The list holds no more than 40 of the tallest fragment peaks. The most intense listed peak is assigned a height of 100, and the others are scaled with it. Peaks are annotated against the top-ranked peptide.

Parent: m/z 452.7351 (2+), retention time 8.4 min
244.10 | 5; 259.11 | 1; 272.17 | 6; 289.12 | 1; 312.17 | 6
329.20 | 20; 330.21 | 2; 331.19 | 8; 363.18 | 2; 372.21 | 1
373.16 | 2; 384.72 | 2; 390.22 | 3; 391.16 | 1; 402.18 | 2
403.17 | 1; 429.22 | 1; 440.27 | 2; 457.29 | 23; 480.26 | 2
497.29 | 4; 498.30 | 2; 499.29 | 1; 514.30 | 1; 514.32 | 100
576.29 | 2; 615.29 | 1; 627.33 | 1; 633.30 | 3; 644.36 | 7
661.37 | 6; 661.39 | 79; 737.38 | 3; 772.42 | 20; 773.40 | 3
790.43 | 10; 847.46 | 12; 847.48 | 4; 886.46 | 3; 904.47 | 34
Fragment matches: y2 +PR (272.17) | y3 +G (329.20) | y4 +K (457.29) | y5 +G (514.32) | y6 +F (661.39) | y7 +E (790.43) | y8 +G (847.46) | b3 +GGE (244.10) | b4 +F (391.16) | b6 +GK (576.29) | b7 +G (633.30) | y3-NH3 (312.17) | y4-NH3 (440.27) | y5-NH3 (497.29) | y6-NH3 (644.36) | y7-H2O (772.42) | y7-NH3 (773.40) | b4-H2O (373.16) | b7-H2O (615.29) | parent (904.47)
Interpretation: GGEFGKGPR (99%)
Modified residues: none
Theoretical neutral mass: 903.4563 Da
Mass error: -0.7 ppm
Intensity explained: 87%
Bond coverage: 7 of 8
Observed mass: 903.456 Da
Order not shown by the fragments: P8-R9

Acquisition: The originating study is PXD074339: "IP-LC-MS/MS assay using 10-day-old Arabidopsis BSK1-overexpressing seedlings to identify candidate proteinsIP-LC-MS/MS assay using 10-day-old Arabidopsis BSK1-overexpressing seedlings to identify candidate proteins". Derived from Arabidopsis thaliana. Recorded for this sample: material: seedlings; time: 10 days; extract: anti-GFP immunoprecipitation. The digestion used trypsin. Spectra from timsTOF Pro, fragmentation method CID.